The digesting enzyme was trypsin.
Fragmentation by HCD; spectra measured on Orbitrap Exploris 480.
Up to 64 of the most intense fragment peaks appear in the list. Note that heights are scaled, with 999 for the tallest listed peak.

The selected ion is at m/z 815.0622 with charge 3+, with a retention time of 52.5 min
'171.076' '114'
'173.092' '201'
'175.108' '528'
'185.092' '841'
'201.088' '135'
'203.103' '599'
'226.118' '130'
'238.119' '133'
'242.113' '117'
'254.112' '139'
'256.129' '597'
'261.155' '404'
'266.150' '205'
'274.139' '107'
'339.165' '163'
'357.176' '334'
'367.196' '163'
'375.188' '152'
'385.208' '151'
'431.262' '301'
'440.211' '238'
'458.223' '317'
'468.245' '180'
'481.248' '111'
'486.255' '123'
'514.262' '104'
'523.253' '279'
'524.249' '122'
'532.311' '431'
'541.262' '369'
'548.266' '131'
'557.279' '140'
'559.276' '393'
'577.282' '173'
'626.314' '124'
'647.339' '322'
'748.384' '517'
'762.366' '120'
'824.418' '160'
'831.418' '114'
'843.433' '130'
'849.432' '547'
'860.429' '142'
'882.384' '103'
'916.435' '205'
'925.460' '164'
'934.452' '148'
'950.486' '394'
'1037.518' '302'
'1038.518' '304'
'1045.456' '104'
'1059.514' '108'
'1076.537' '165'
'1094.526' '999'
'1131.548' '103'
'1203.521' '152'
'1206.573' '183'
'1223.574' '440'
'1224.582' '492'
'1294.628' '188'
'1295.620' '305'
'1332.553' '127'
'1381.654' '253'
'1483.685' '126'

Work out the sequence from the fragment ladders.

The uncharged mass of the precursor at m/z 815.0622 (3+) is 2442.165 Da.

From the C-terminus, the y series, with water plus one proton (19.018) as its origin:
y2 261.155: +242.137 = tentatively E + L/I, or K + N, order unknown
y4 431.262: +170.107 = tentatively A + V, or G + L/I, order unknown
y5 532.311: +101.049 = T
y6 647.339: +115.028 = D
y7 748.384: +101.045 = T
y8 849.432: +101.048 = T
y9 950.486: +101.054 = T
y10 1037.518: +87.032 = S
y11 1094.526: +57.008 = G
y12 1223.574: +129.048 = E
y13 1294.628: +71.054 = A
y14 1381.654: +87.026 = S
MH+ - last y ion: 1061.52 = residues left unassigned

b ladder as read from the N-terminus, with a proton (1.007) as the base:
b2 203.103: +202.096 = tentatively A + M, or T + T, order unknown
b3 274.139: +71.036 = A
b4 375.188: +101.049 = T
b6 577.282: +202.094 = tentatively A + M, or T + T, order unknown
b? 860.429: +283.147 = tentatively P + W, order unknown

Between the cleavages of b 860.429 and y 1381.654, by the precursor mass: 202.10 = tentatively A + M, or T + T, order unknown

Result: {202.096}AT{202.094}{283.147}{202.10}SAEGSTTTDT{170.107}{242.137}, incomplete where a mass is shown.

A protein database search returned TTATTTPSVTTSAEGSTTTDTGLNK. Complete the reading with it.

202.096 Da is TT, whose residues add up to 202.095.
202.094 Da is TT, whose residues add up to 202.095.
283.147 Da is PSV, whose residues add up to 283.153.
202.10 Da is TT, whose residues add up to 202.095.
170.107 Da is GL, whose residues add up to 170.106.
242.137 Da is NK, whose residues add up to 242.138.
Its calculated mass is 2442.161 Da, and the precursor gives 2442.165.

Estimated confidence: secure, 99%
Peak labels:
* 261.155 = y2+ +NK
* 431.262 = y4+ +GL
* 532.311 = y5+ +T
* 647.339 = y6+ +D
* 748.384 = y7+ +T
* 849.432 = y8+ +T
* 950.486 = y9+ +T
* 1037.518 = y10+ +S
* 1094.526 = y11+ +G
* 1223.574 = y12+ +E
* 1294.628 = y13+ +A
* 1381.654 = y14+ +S
* 203.103 = b2+ +TT
* 274.139 = b3+ +A
* 375.188 = b4+ +T
* 577.282 = b6+ +TT
* 860.429 = b9+ +PSV
* 831.418 = y8-H2O+
* 1076.537 = y11-H2O+
* 185.092 = b2-H2O+
* 256.129 = b3-H2O+
* 357.176 = b4-H2O+
* 458.223 = b5-H2O+
* 559.276 = b6-H2O+
* 1131.548 = b12-H2O+
* 175.108 = a2+
* 173.092 = internal TA
* 201.088 = internal AE
* 385.208 = internal TPSV
* 486.255 = internal PSVTT
* 1038.518 = y10+ M+1
* 1224.582 = y12+ M+1